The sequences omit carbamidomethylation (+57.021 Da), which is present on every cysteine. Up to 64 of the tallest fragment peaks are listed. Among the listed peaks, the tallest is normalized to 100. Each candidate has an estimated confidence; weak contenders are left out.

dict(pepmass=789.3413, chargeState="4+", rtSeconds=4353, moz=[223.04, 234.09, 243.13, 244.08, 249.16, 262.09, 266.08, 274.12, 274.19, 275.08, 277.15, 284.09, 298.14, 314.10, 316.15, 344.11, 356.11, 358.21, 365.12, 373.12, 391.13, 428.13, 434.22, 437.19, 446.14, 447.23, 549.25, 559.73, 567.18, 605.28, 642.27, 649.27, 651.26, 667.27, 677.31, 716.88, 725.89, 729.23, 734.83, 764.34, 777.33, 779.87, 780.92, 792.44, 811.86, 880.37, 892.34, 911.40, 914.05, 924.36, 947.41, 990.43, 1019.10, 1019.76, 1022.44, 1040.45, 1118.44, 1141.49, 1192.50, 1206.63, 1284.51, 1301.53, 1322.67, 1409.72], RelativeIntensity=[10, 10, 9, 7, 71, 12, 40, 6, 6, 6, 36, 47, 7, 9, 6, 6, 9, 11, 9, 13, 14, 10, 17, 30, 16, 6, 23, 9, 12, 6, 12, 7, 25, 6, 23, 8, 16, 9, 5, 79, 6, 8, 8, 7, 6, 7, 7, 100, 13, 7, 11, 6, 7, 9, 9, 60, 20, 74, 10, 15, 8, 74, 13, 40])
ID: VSEVTFAHELGHGFGSEHDPEDGDCSPGGK, probable, 90%
Formula: C133H192N38O50S
Calculated mass: 3153.3370 Da
Intensity explained: 9%
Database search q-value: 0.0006
From protein: ADAM10 endopeptidase (NEMVEDRAFT_v1g175837, A7SZR7)
Protein positions: 351-380
Precursor neutral mass: 3153.336 Da
Interpreted peaks:
m/z 358.21: y(4)
m/z 605.28: y(6)
m/z 777.33: y(8)
m/z 892.34: y(9)
m/z 1118.44: y(11)
m/z 559.73: y(11)++
m/z 924.36: y(18)++
m/z 880.37: y(25)+++
m/z 914.05: y(26)+++
m/z 1019.10: y(29)+++
m/z 316.15: b(3)
m/z 298.14: b(3)-H2O

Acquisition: Sample species: Nematostella vectensis. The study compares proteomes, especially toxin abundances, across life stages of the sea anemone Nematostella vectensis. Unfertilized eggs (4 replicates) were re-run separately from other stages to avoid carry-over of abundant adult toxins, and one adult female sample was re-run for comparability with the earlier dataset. Protein digestion was performed with trypsin. Note that the data were acquired on Q Exactive with HCD fragmentation.